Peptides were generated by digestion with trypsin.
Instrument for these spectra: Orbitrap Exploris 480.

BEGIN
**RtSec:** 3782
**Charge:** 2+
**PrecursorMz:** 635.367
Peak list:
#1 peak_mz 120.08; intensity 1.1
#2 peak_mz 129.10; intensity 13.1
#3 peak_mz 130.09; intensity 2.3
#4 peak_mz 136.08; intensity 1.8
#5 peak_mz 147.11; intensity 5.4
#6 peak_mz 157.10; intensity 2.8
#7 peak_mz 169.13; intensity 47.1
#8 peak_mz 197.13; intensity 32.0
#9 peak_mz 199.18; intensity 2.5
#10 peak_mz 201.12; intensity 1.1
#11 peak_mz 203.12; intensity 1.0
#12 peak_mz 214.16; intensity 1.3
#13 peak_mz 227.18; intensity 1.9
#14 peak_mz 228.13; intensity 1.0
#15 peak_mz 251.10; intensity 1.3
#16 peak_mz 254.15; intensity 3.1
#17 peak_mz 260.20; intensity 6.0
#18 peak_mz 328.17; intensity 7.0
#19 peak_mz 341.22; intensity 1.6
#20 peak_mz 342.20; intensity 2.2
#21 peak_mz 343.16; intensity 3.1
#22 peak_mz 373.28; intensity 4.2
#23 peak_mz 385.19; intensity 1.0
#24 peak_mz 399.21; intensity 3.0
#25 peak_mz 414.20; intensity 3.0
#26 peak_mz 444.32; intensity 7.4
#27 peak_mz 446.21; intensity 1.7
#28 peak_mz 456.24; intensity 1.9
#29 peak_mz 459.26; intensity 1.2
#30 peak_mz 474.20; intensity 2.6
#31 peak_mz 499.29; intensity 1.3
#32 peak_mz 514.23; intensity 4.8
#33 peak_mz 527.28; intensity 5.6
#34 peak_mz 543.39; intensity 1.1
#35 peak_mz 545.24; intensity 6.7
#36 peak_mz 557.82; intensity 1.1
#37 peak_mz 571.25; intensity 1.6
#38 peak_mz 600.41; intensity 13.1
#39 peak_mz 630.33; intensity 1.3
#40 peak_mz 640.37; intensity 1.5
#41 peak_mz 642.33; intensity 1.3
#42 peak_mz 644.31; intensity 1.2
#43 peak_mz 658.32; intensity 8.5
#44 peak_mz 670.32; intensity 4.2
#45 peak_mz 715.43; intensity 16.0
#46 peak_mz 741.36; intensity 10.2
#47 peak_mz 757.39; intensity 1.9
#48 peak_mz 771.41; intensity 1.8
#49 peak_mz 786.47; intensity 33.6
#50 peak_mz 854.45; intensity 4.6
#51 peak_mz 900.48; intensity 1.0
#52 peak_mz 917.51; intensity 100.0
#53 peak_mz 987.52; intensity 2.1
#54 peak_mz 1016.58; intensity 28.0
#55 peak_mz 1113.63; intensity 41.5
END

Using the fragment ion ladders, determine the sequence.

In neutral form, the 2+ precursor at m/z 635.367 has a mass of 1268.719 Da.

y series read C-terminus first; origin at water plus a proton (19.018):
y1 147.11: +128.09 = K
y2 260.20: +113.09 = L/I
y3 373.28: +113.08 = L/I
y4 444.32: +71.04 = A
y5 543.39: +99.07 = V
y6 600.41: +57.02 = G
y7 715.43: +115.02 = D
y8 786.47: +71.04 = A
y9 917.51: +131.04 = M
y10 1016.58: +99.07 = V
y11 1113.63: +97.05 = P
Taking the last y ion from MH+ leaves 156.10 = a gap that may be R, or G + V (this step gives no order)

The b ions, taken from the N-terminus, build up from a proton (1.007):
b 157.10: +156.09 = a gap that may be R, or G + V (this step gives no order)
b 254.15: +97.05 = P
b 670.32: +416.17 = residues left unassigned

Result: {156.09}PVMADGVALLK, incomplete where a mass is shown. Read L as L or I.

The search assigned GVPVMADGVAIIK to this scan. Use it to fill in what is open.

- GV: calculated 156.090, observed 156.09
Peptide mass: 1268.716 Da (calculated).

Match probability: 99%
Explained peaks:
- 147.11: y(1)
- 260.20: y(2)
- 373.28: y(3)
- 444.32: y(4)
- 543.39: y(5)
- 600.41: y(6)
- 715.43: y(7)
- 786.47: y(8)
- 917.51: y(9)
- 459.26: y(9)++
- 1016.58: y(10)
- 1113.63: y(11)
- 157.10: b(2)
- 254.15: b(3)
- 670.32: b(7)
- 130.09: y(1)-NH3
- 900.48: y(9)-NH3
- 129.10: a(2)
- 642.33: a(7)
- 169.13: internal VP-CO
- 197.13: internal VP
- 199.18: internal II-CO
- 227.18: internal II
- 228.13: internal GVA
- 328.17: internal PVM
- 341.22: internal GVAI
- 343.16: internal ADGV
- 399.21: internal PVMA
- 514.23: internal PVMAD
- 571.25: internal PVMADG